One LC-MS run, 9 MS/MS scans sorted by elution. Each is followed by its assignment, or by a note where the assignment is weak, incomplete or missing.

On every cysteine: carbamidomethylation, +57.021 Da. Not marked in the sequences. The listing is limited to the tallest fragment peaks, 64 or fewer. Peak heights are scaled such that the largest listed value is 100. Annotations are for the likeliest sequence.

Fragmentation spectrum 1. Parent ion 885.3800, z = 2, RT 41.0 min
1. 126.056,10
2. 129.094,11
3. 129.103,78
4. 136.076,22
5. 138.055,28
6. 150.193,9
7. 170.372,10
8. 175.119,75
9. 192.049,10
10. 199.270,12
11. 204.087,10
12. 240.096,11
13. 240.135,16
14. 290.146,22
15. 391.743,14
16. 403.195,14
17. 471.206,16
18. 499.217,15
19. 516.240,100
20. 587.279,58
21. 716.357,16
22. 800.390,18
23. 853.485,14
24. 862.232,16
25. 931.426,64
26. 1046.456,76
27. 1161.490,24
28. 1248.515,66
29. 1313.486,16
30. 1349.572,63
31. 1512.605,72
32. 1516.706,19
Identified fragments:
mz,ion
175.119,y1 +R
290.146,y2 +D
516.240,y4 +PE
587.279,y5 +A
800.390,y7 +NV
931.426,y8 +M
1046.456,y9 +D
1161.490,y10 +D
1248.515,y11 +S
1349.572,y12 +T
499.217,y4-17
240.135,b2-18
403.195,b3-18
136.076,immonium Y
Match: KEYTSDDMNVAPEDR
Confidence: 90%
PTMs: none
Elemental formula: C72H112N20O30S
Precursor mass error: -6.7 ppm
Share of listed intensity explained: 63%
Organism: Homo sapiens

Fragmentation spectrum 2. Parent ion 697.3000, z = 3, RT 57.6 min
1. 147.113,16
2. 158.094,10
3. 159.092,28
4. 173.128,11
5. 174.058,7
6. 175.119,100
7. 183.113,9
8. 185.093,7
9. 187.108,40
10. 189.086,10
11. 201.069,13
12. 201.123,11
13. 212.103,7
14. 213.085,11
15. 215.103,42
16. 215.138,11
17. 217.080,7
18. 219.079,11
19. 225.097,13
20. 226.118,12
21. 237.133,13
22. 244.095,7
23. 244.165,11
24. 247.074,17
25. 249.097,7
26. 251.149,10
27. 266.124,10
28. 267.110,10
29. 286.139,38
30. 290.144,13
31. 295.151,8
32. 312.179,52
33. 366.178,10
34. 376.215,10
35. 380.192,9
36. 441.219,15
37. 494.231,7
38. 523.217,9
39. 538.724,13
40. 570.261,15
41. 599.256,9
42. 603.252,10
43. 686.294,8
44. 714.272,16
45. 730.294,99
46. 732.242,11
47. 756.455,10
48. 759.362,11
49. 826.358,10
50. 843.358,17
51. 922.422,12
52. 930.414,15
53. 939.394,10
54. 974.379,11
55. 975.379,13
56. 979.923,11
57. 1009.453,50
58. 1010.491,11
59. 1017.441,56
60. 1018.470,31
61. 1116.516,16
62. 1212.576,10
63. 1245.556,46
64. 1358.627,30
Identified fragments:
mz,ion
175.119,y1 +R
312.179,y2 +H
441.219,y3 +E
570.261,y4 +E
730.294,y5 +C
930.414,y7 +SL
1017.441,y8 +S
1116.516,y9 +V
1245.556,y10 +E
1358.627,y11 +L
922.422,y15^2
979.923,y16^2 +D
247.074,b2 +MD
732.242,b6
974.379,b8 +LE
158.094,y1-17
295.151,y2-17
826.358,y6-17
219.079,a2
173.128,int(SL-28)
183.113,int(SL-18)
187.108,int(VS)
189.086,int(DT-28)
201.123,int(SL)
217.080,int(DT)
225.097,int(SH)
249.097,int(EH-18)
251.149,int(HL)
267.110,int(EH)
380.192,int(HLE)
975.379,b8 isotope
Match: MDTCSHLEVSSLCEEHR
Confidence: 90%
PTMs: only the fixed ones
Elemental formula: C82H132N26O32S3
Precursor mass error: +5.7 ppm
Share of listed intensity explained: 59%
Organism: Homo sapiens

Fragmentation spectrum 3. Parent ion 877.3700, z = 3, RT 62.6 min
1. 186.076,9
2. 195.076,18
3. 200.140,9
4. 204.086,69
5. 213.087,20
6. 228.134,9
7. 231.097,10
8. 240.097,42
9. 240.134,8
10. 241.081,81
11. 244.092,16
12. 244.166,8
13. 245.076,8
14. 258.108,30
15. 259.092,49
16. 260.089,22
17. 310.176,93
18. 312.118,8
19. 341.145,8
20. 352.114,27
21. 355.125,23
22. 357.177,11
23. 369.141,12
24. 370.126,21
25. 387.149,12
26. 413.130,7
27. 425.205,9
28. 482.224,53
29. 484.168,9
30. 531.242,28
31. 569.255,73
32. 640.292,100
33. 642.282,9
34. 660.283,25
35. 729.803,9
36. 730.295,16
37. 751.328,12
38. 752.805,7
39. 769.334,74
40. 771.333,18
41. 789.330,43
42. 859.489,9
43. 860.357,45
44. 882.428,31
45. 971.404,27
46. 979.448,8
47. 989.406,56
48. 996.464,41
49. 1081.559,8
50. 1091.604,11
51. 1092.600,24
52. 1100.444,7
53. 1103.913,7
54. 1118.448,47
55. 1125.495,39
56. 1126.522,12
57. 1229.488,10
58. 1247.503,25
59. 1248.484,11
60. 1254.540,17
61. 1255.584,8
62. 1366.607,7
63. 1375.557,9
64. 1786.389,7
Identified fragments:
mz,ion
310.176,y2 +YK
425.205,y3 +D
482.224,y4 +G
569.255,y5 +S
640.292,y6 +A
769.334,y7 +E
882.428,y8 +L
996.464,y9 +N
1125.495,y10 +E
1254.540,y11 +E
531.242,b5
660.283,b6 +E
789.330,b7 +E
860.357,b8 +A
989.406,b9 +E
1118.448,b10 +E
1247.503,b11 +E
1375.557,b12 +Q
752.805,b13^2 +E
751.328,y7-18
979.448,y9-17
642.282,b6-18
971.404,b9-18
1100.444,b10-18
1229.488,b11-18
200.140,int(NL-28)
213.087,int(TE-18)
228.134,int(NL)
231.097,int(TE)
240.097,int(EQ-18)
241.081,int(EE-18)
244.092,int(EN)
245.076,int(DE)
258.108,int(EQ)
259.092,int(EE)
260.089,int(SGD)
357.177,int(ENL)
369.141,int(EEQ-18)
387.149,int(EEQ)
Match: KTEGDEEAEEEQEENLEASGDYK picked at isotope +1
Confidence: 90%
PTMs: none
Elemental formula: C106H161N27O51
Share of listed intensity explained: 77%
Organism: Homo sapiens

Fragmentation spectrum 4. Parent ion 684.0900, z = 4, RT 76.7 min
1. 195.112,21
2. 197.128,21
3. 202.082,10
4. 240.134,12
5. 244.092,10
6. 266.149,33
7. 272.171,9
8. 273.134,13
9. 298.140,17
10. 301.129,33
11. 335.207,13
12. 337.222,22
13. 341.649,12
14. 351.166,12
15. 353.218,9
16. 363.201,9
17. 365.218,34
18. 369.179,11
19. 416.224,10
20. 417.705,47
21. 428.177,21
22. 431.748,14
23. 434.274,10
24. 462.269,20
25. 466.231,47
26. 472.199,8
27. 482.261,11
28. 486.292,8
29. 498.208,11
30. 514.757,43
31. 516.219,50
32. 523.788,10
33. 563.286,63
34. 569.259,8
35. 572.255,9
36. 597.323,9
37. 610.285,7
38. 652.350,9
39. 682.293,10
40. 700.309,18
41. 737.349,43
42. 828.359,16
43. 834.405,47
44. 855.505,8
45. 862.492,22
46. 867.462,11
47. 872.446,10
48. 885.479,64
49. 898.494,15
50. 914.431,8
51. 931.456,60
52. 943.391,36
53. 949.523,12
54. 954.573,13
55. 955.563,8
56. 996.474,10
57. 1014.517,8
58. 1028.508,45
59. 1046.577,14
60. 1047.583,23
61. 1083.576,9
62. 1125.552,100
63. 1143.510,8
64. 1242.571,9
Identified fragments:
mz,ion
272.171,y2 +PR
Match: [Carbamyl]-GGGPEEPARCAELLQPPPPAPSPLPR
Confidence: 55%

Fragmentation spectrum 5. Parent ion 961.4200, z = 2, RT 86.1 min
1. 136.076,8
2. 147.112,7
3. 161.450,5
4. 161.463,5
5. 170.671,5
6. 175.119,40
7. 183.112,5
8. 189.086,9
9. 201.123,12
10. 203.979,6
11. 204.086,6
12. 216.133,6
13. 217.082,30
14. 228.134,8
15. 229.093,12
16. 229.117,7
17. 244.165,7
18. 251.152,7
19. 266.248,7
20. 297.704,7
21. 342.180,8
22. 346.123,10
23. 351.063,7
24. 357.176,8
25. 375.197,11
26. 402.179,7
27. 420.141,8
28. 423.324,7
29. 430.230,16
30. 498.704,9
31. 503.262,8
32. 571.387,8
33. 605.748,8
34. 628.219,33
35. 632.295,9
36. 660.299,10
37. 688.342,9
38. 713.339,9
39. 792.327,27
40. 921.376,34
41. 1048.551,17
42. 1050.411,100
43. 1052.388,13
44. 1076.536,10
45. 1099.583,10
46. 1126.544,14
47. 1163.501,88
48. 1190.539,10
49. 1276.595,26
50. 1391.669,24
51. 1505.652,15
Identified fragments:
mz,ion
175.119,y1 +R
375.197,y3 +AE
503.262,y4 +Q
632.295,y5 +E
792.327,y6 +C
921.376,y7 +E
1050.411,y8 +E
1163.501,y9 +I
1276.595,y10 +L
217.082,b2 +SE
346.123,b3 +E
628.219,b6-17
189.086,a2
228.134,int(NL)
229.093,int(NN)
342.180,int(NNL)
Match: SEEANNLIEECEQAER picked at isotope +1
Confidence: 80%
Other contenders: SEEAN[Deamidated]NLIEECEQAER, 5%
Organism: Homo sapiens

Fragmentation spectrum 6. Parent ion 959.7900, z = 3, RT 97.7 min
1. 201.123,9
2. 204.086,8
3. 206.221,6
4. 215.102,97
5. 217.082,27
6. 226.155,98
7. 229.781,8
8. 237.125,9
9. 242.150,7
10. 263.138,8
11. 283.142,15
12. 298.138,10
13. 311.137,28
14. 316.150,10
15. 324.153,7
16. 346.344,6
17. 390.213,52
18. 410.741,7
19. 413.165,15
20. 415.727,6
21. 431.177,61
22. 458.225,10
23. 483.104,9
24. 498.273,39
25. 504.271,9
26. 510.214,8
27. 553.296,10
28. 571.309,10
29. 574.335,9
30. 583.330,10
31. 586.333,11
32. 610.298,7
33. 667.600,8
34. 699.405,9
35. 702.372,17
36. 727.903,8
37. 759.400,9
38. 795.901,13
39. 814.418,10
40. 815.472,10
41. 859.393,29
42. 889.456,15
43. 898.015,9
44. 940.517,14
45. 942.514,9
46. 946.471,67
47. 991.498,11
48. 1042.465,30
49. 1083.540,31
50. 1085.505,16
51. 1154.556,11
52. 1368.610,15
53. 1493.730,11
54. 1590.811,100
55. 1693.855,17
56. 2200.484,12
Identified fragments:
mz,ion
498.273,y4
889.456,y7 +YVE
946.471,y8 +G
1083.540,y9 +H
1154.556,y10 +A
1493.730,y13 +PEI
1590.811,y14 +P
795.901,y14^2
215.102,b2 +DV
316.150,b3 +T
431.177,b4 +D
610.298,y5-17
298.138,b3-18
413.165,b4-18
201.123,int(VT)
217.082,int(TD)
226.155,int(PK)
263.138,int(YV)
324.153,int(PPE)
Match: DVTDIADDGCPKPPEIAHGYVEHSVR
Confidence: 90%
PTMs: only the fixed ones
Elemental formula: C123H189N35O43S
Precursor mass error: +2.9 ppm
Share of listed intensity explained: 58%
Organism: Homo sapiens

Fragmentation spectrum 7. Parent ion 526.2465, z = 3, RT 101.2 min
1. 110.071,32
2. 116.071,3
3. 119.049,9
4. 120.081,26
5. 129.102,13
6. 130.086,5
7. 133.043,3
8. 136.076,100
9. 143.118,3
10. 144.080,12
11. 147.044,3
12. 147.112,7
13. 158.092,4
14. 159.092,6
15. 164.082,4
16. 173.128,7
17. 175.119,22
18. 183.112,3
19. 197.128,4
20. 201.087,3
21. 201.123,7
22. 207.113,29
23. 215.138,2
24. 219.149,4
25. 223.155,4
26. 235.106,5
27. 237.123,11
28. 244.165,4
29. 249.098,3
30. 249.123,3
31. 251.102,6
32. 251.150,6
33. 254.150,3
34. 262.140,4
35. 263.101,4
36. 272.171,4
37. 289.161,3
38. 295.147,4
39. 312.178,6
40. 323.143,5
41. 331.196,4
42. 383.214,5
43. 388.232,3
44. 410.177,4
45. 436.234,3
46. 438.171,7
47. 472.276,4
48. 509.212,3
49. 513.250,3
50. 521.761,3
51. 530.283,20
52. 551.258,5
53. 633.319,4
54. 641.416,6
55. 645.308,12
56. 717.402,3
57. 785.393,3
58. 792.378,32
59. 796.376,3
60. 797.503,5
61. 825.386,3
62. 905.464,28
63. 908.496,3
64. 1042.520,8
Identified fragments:
mz,ion
175.119,y1 +R
312.178,y2 +H
383.214,y3 +A
530.283,y4 +F
645.308,y5 +D
792.378,y6 +F
905.464,y7 +L
1042.520,y8 +H
521.761,y8^2
235.106,b2 +YA
158.092,y1-17
295.147,y2-17
207.113,a2
223.155,int(HL-28)
251.150,int(HL)
263.101,int(FD)
323.143,int(GQH)
438.171,int(N[Deamidated]GQH)
110.071,immonium H
120.081,immonium F
136.076,immonium Y
Match: YAN[Deamidated]GQHLFDFAHR
Confidence: 85%
Other contenders: YANGQ[Deamidated]HLFDFAHR, 10%
The fragments leave the site open.
PTMs: deamidation on N3
Elemental formula: C72H97N21O20
Precursor mass error: -2.7 ppm
Share of listed intensity explained: 65%
Organism: Homo sapiens

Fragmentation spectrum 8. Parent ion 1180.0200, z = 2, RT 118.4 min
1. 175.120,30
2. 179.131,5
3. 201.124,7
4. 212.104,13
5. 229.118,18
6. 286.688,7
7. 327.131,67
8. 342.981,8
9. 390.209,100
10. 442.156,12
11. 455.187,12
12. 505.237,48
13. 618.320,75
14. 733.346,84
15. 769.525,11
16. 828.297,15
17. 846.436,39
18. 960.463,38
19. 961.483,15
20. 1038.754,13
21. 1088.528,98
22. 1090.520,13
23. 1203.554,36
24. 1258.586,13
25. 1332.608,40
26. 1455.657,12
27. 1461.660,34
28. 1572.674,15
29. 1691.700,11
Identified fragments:
mz,ion
175.120,y1 +R
390.209,y3 +SQ
505.237,y4 +D
618.320,y5 +L
733.346,y6 +D
846.436,y7 +I
960.463,y8 +N
1088.528,y10 +GA
1203.554,y11 +D
1332.608,y12 +E
1461.660,y13 +E
229.118,b2 +LD
1572.674,y14-17
201.124,a2
212.104,int(PN)
327.131,int(DPN)
442.156,int(DPND)
455.187,int(PNDQ)
Match: LDVDPNDQEEDGANIDLDSQR picked at isotope +1
Confidence: 90%
PTMs: none
Elemental formula: C94H148N28O43
Share of listed intensity explained: 86%
Organism: Homo sapiens

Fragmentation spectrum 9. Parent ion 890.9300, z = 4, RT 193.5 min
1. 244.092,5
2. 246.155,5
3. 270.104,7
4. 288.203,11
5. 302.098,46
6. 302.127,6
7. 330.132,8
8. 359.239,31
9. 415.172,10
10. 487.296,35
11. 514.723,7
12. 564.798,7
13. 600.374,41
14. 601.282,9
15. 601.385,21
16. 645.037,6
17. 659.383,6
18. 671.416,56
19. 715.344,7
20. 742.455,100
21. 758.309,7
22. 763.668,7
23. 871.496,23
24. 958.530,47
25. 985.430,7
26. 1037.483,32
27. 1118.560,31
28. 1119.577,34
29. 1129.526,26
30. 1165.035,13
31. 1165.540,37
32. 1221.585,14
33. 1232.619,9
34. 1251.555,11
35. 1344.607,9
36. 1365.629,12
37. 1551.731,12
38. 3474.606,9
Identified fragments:
mz,ion
288.203,y2 +IR
359.239,y3 +A
487.296,y4 +Q
600.374,y5 +L
671.416,y6 +A
742.455,y7 +A
871.496,y8 +E
958.530,y9 +S
1118.560,y10 +C
302.098,b3 +ADD
758.309,b7
985.430,b9 +QV
1129.526,b22^2
1165.035,b23^2 +A
1221.585,b24^2 +L
244.092,int(NE)
330.132,int(DDV)
1165.540,b23^2 isotope
Match: ADDVDLEQVANETHGHVGADLAALCSEAALQAIR picked at isotope +1
Confidence: 90%
PTMs: only the fixed ones
Elemental formula: C148H239N45O55S
Share of listed intensity explained: 70%
Organism: Homo sapiens

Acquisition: Taxon: Homo sapiens. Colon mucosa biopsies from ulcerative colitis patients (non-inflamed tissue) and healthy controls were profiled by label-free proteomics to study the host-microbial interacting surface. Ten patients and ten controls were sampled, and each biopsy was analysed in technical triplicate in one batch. The sample: material: colon mucosa biopsy (sigmoid); clinical group: ulcerative colitis (non-inflamed tissue); method: nanoLC C18, Q Exactive Plus, positive DDA, label-free. Fragmentation: HCD.